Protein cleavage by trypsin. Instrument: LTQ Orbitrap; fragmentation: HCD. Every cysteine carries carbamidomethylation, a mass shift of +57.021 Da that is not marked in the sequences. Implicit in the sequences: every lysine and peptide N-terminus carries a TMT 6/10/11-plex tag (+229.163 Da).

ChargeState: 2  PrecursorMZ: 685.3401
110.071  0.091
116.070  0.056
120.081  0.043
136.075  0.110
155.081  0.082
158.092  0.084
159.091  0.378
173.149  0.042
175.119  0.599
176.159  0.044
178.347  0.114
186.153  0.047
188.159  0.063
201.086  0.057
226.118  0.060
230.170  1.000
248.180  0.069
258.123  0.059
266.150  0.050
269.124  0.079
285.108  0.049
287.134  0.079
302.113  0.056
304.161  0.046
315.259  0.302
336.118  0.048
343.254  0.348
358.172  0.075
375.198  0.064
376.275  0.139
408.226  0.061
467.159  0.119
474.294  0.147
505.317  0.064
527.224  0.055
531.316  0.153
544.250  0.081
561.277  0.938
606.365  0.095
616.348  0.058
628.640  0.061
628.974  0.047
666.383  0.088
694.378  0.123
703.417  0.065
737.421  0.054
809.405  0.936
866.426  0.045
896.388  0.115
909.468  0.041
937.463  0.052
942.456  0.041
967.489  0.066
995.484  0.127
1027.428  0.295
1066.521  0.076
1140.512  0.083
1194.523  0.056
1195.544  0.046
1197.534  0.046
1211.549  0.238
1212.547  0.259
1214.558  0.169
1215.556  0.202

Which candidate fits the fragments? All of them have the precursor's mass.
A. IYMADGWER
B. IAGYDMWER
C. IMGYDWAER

Chosen: C (IMGYDWAER).

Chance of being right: 0.99
Identified fragments:
y1	175.119
y2	304.161
y3	375.198
y4	561.277
y7	896.388
y8	1027.428
b1	343.254
b2	474.294
b3	531.316
b4	694.378
b5	809.405
b6	995.484
b7	1066.521
y1-NH3	158.092
y2-NH3	287.134
y3-NH3	358.172
y4-NH3	544.250
a1	315.259
a4	666.383
a6	967.489
int(AE)	201.086
int(WA)	258.123
int(DW)	302.113
int(GYD)	336.118
int(MGYD)	467.159
immonium Y	136.075
immonium W	159.091
whole tag	230.170